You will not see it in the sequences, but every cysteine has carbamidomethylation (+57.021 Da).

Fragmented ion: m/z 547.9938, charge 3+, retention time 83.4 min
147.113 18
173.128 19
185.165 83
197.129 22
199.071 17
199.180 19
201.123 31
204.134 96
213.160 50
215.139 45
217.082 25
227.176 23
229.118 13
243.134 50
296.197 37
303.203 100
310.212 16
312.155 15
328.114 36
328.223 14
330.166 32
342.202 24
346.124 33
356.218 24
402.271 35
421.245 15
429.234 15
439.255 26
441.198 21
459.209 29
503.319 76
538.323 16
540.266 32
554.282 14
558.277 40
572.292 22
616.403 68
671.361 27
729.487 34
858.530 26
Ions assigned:
m/z 147.11: y1
m/z 173.13: int(TV-CO)
m/z 185.17: a2
m/z 197.13: int(LT-H2O)
m/z 199.07: int(ES-H2O)
m/z 199.18: int(LL-CO)
m/z 201.12: int(TV)
m/z 204.13: y2
m/z 213.16: b2
m/z 215.14: int(LT)
m/z 217.08: int(ES)
m/z 227.18: int(LL)
m/z 229.12: int(VE)
m/z 243.13: int(EL)
m/z 303.20: y3
m/z 310.21: int(ILT-H2O)
m/z 312.16: int(SEL-H2O)
m/z 328.11: int(ESE-H2O)
m/z 328.22: int(ILT)
m/z 330.17: int(SEL)
m/z 342.20: b3
m/z 346.12: int(ESE)
m/z 356.22: int(ELL)
m/z 402.27: y4
m/z 429.23: b4
m/z 459.21: int(ESEL)
m/z 503.32: y5
m/z 540.27: b5-H2O
m/z 558.28: b5
m/z 616.40: y6
m/z 671.36: b6
m/z 729.49: y7
m/z 858.53: y8
First choice: LVESELLEILTVVGK
Confidence: high
Next best: nothing close
Modified residues: none | Monoisotopic mass: 1640.9600 Da | Cleavages seen: 13 of 14 | Residues the ladder does not order: L1-V2

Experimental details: organism=Homo sapiens. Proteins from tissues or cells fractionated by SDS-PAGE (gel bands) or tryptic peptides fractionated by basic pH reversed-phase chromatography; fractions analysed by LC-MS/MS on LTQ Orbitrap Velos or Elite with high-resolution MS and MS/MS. Conditions of this sample: clinical group: histologically normal; time: fetal; material: heart; extract: SDS-PAGE gel protein fractionation; method: gel fractionation, LTQ Orbitrap Velos; fraction: 10. The proteins underwent trypsin digestion. The data were collected using HCD fragmentation.